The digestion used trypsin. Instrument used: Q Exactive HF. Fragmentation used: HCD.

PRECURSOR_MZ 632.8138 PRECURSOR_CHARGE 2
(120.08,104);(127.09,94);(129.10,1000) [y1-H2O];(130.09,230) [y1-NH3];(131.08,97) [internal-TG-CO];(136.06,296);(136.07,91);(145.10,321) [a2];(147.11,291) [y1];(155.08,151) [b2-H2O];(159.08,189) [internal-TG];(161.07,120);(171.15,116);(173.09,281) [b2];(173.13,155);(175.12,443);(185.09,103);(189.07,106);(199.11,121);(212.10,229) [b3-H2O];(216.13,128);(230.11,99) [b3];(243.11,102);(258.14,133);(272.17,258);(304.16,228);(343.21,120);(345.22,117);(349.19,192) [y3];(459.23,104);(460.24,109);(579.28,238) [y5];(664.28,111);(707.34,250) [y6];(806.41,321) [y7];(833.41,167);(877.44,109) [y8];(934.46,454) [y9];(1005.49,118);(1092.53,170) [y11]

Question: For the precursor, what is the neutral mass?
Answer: 1263.613 Da, which is the difference m/z − 1.00728 multiplied by 2.

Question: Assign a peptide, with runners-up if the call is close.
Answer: ATGTGAVQTEAMK
P(correct): 0.99

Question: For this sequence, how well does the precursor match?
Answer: Calc. m/z 632.8137, error +0.1 ppm.

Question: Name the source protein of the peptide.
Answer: Caprin-1 (Caprin1, Q60865), residues 41 to 53; it is shared, with other genes numbering 1.